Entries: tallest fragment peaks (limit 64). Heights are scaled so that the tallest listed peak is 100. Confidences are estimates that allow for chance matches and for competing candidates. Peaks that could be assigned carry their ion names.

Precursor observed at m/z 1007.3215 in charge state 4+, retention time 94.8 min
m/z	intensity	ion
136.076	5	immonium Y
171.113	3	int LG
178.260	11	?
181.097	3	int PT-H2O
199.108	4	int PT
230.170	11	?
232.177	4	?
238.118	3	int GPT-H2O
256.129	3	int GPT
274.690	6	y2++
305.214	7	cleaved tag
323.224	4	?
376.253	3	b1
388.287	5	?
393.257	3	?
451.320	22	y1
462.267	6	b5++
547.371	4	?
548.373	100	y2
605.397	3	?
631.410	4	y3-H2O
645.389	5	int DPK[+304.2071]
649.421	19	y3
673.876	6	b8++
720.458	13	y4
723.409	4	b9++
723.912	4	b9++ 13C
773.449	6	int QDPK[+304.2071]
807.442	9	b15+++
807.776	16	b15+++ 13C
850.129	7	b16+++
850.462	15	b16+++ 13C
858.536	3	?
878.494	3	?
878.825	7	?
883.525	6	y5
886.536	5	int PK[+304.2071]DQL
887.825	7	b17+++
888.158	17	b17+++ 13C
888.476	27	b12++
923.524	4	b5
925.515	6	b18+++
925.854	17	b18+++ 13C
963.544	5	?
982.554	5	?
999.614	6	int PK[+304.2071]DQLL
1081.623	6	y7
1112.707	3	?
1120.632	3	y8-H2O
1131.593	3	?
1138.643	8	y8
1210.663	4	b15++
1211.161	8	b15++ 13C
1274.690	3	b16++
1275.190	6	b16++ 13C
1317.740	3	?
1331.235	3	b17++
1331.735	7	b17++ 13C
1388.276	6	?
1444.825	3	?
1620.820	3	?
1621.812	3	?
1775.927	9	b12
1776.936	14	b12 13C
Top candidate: [+304.2071]-AYLRDFIYVSQDPK[+304.2071]DQLLLGPTYATPK[+304.2071] via the M+1 peak (fairly high)
Explained intensity: 83%
From protein: Trifunctional enzyme subunit beta, mitochondrial (Hadhb, Q99JY0)
Location: 336-362
Organism: Mus musculus

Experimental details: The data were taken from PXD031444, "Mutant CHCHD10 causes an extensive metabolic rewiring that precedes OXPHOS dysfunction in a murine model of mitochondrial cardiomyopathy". Sample organism: Mus musculus. Sample conditions: material: heart. Enzyme: trypsin. The mass spectrometer used was Orbitrap Fusion Lumos, with HCD as the fragmentation method.